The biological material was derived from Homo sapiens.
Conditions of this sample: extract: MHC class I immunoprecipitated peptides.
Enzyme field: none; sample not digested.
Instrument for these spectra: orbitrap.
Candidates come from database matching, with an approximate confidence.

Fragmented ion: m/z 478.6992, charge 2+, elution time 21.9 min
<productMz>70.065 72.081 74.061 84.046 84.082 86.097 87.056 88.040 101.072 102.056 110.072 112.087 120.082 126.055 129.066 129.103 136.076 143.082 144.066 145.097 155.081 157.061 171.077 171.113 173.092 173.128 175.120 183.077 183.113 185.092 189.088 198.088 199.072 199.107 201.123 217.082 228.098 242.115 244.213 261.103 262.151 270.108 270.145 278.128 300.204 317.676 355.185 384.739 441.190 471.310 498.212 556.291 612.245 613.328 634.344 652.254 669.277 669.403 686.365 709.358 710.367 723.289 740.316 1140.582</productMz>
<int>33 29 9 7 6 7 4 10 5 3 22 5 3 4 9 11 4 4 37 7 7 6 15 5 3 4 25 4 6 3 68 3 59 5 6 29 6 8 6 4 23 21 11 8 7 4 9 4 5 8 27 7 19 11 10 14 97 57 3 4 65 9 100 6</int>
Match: DTAGNGYCR
Conf.: near certain, 99%
Next best: n/a
Mods: none | Molecular formula: C37H57N13O15S | Mass error: +2.2 ppm | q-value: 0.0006 | Observed mass: 955.384 Da | Residues whose order the peaks leave open: D1-T2
Assignments: 74.061 is imm. T, 87.056 is imm. N, 88.040 is a1, 101.072 is internal-AG-CO, 112.087 is imm. R-NH3, 129.066 is internal-AG, 136.076 is imm. Y, 145.097 is internal-TA-CO, 155.081 is internal-TA-H2O, 173.092 is internal-TA, 175.120 is y1, 189.088 is a2, 199.072 is b2-H2O, 217.082 is b2, 261.103 is y2-NH3, 270.108 is b3-H2O, 278.128 is y2, 441.190 is y3, 498.212 is y4, 612.245 is y5, 652.254 is y6-NH3, 669.277 is y6, 723.289 is y7-NH3, 740.316 is y7